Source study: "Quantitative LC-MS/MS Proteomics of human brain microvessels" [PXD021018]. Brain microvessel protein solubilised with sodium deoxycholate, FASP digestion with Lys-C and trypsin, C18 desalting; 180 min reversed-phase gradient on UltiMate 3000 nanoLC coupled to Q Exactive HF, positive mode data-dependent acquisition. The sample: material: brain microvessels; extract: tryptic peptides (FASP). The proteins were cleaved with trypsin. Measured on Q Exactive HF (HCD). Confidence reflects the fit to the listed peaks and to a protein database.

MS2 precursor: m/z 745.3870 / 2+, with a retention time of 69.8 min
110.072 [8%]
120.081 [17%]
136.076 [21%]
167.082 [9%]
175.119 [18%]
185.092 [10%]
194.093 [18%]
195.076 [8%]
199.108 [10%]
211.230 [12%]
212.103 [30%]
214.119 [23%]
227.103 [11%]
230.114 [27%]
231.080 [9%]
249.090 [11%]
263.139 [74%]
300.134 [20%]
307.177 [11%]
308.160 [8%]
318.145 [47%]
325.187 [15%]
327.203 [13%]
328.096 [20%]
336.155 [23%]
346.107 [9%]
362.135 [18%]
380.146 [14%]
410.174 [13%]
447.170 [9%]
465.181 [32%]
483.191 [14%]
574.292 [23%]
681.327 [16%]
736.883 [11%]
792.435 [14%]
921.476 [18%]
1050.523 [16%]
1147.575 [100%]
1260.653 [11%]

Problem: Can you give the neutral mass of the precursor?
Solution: Take the m/z, subtract 1.00728, multiply what remains by 2, and you get 1488.759 Da.

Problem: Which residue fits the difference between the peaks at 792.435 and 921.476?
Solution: The step is 129.041; glutamate (E) has residue mass 129.043 and matches it.

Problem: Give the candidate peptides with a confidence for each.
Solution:
- QTLPEENYQVLR (99%)

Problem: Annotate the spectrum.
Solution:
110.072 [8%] [n/a]
120.081 [17%] [n/a]
136.076 [21%] [Y immonium]
167.082 [9%] [n/a]
175.119 [18%] [y1+]
185.092 [10%] [n/a]
194.093 [18%] [n/a]
195.076 [8%] [n/a]
199.108 [10%] [n/a]
211.230 [12%] [n/a]
212.103 [30%] [b2-H2O+]
214.119 [23%] [n/a]
227.103 [11%] [n/a]
230.114 [27%] [b2+]
231.080 [9%] [n/a]
249.090 [11%] [n/a]
263.139 [74%] [n/a]
300.134 [20%] [n/a]
307.177 [11%] [n/a]
308.160 [8%] [n/a]
318.145 [47%] [n/a]
325.187 [15%] [b3-H2O+]
327.203 [13%] [n/a]
328.096 [20%] [n/a]
336.155 [23%] [n/a]
346.107 [9%] [n/a]
362.135 [18%] [n/a]
380.146 [14%] [n/a]
410.174 [13%] [n/a]
447.170 [9%] [n/a]
465.181 [32%] [n/a]
483.191 [14%] [n/a]
574.292 [23%] [y9++]
681.327 [16%] [n/a]
736.883 [11%] [n/a]
792.435 [14%] [y6+]
921.476 [18%] [y7+]
1050.523 [16%] [y8+]
1147.575 [100%] [y9+]
1260.653 [11%] [y10+]

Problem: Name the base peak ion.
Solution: The ion at m/z 1147.575 is y9+, corresponding to the last 9 residues (PEENYQVLR), charge 1+.

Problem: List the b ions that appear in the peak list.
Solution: b2.

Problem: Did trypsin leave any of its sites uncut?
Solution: Missed cleavages: none.